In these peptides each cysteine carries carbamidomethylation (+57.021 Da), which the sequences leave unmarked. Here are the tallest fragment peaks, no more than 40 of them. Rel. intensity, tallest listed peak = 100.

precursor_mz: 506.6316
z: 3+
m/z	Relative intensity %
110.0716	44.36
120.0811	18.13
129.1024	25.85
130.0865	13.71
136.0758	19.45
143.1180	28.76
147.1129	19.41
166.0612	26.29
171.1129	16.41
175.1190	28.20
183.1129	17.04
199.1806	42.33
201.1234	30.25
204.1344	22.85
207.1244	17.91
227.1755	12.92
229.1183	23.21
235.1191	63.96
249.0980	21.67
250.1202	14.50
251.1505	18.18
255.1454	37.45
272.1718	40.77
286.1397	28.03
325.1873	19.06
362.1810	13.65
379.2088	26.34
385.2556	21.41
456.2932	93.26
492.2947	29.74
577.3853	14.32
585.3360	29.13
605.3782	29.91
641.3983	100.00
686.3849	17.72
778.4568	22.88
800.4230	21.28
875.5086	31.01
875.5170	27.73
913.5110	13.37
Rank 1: ILQHLINTEALPR
Certainty: 0.99
Mods: none | Chemical formula: C68H116N20O19 | Precursor mass error: +0.3 ppm | Taxon: Spodoptera frugiperda
Matched peaks: 456.2932 y_4, 110.0716 imm H, 199.1806 a_2, 272.1718 y_2, 255.1454 y_2-NH3, 605.3782 b_5, 492.2947 b_4, 585.3360 y_5, 175.1190 y_1, 379.2088 LQH internal, 385.2556 y_3, 800.4230 y_7, 251.1505 HL internal, 686.3849 y_6, 577.3853 a_5, 913.5110 y_8, 227.1755 b_2

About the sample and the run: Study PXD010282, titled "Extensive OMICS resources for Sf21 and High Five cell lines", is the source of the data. The study covers Spodoptera frugiperda and Trichoplusia ni. Digestion was done with trypsin. Note that fragments of known charge are reported as if singly charged.